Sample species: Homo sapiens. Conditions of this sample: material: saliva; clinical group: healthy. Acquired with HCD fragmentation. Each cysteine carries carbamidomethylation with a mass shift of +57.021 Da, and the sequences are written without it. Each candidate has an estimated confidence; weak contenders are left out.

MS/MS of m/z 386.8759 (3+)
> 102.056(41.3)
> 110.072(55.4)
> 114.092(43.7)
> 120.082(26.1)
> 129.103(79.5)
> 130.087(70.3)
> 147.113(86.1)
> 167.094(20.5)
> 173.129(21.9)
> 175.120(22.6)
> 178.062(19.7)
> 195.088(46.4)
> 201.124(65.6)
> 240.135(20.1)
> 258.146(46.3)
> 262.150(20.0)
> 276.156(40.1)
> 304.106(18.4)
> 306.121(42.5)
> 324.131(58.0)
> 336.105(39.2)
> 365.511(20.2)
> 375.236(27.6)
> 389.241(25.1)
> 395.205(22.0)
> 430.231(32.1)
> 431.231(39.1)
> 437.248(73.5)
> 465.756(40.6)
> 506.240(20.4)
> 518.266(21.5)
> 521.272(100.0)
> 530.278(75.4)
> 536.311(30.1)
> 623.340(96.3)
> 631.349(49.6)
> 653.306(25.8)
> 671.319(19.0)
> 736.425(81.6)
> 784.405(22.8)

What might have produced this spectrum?
VEGHLSFLEK (prob. 99%)

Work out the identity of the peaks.
- 521.272: y9-H2O++
- 623.340: y5+
- 147.113: y1+
- 736.425: y6+
- 129.103: y1-H2O+
- 530.278: y9++
- 437.248: y7++
- 130.087: y1-NH3+
- 201.124: a2+
- 324.131: internal EGH
- 110.072: H immonium
- 195.088: internal GH
- 258.146: a3+
- 306.121: internal EGH-H2O
- 102.056: E immonium
- 465.756: y8++
- 276.156: y2+
- 536.311: y4+
- 120.082: F immonium
- 389.241: y3+
- 395.205: internal GHLS
- 167.094: internal GH-CO